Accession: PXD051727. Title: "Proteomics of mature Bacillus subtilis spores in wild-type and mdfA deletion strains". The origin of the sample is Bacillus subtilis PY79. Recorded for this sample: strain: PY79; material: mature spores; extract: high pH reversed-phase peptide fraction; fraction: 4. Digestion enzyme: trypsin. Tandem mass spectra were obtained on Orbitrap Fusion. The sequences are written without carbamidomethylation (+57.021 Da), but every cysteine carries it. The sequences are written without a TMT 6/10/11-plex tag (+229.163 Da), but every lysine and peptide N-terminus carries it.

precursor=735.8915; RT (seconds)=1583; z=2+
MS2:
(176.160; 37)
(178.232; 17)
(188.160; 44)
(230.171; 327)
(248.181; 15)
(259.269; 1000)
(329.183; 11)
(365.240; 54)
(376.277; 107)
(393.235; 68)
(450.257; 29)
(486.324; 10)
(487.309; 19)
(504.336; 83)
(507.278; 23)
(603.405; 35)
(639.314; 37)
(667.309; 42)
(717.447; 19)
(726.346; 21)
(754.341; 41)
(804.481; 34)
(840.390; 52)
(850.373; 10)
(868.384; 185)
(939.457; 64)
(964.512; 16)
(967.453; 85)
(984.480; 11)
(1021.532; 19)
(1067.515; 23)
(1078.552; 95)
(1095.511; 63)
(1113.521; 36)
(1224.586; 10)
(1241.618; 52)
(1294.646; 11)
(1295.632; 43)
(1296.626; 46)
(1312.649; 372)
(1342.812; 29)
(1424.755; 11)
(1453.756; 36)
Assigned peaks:
m/z 376.277: y1+ +K
m/z 504.336: y2+ +Q
m/z 603.405: y3+ +V
m/z 717.447: y4+ +N
m/z 804.481: y5+ +S
m/z 964.512: y6+ +C
m/z 1021.532: y7+ +G
m/z 1078.552: y8+ +G
m/z 393.235: b1+ +Y
m/z 450.257: b2+ +G
m/z 507.278: b3+ +G
m/z 667.309: b4+ +C
m/z 754.341: b5+ +S
m/z 868.384: b6+ +N
m/z 967.453: b7+ +V
m/z 1095.511: b8+ +Q
m/z 486.324: y2-H2O+
m/z 487.309: y2-NH3+
m/z 850.373: b6-H2O+
m/z 365.240: a1+
m/z 639.314: a4+
m/z 726.346: a5+
m/z 840.390: a6+
m/z 939.457: a7+
m/z 1067.515: a8+
m/z 230.171: cleaved tag
Putative peptide: YGGCSNVQK (very strong)
Modified residues: only the fixed ones | Monoisotopic mass: 1469.7702 Da | Matched intensity: 47% | Cleavages seen: 8 of 8 | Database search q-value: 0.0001 | From protein: Pyruvate dehydrogenase inhibitor (pdhI, Q45063) | Organism: Bacillus subtilis | Stretches of unproven order: none